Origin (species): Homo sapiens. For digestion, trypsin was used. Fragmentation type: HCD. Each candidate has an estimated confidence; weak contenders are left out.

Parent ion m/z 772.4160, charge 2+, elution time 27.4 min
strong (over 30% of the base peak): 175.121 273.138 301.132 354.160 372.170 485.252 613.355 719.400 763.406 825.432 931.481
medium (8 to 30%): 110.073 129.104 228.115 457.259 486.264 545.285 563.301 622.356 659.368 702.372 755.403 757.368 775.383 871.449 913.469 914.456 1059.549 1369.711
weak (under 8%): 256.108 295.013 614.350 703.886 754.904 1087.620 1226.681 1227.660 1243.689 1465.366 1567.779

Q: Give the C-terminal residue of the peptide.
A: R, that is, arginine.

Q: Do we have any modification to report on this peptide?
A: The answer is no.

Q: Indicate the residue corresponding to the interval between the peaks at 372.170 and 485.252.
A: A residue mass of 113.084, that of leucine or isoleucine (L/I), matches the observed gap of 113.082.

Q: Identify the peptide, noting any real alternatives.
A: HYALKPDAYPGRR (confidence 99%)

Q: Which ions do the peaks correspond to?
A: imm. H (110.073), y1 (175.121), a2 (273.138), b2 (301.132), b3-H2O (354.160), b3 (372.170), a4 (457.259), b4 (485.252), b5 (613.355), y11^2 (622.356), y6-NH3 (702.372), y12^2 (703.886), y6 (719.400), precursor-H2O^2 (763.406), b7 (825.432), y8-H2O (913.469), y8-NH3 (914.456), y8 (931.481), y11-NH3 (1226.681), y11 (1243.689), b12 (1369.711)

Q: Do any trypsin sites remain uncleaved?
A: Number missed: 1, directly after R12.

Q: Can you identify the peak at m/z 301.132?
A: The peak at m/z 301.132 is assigned to b2, which represents the first 2 residues (HY), charge 1+.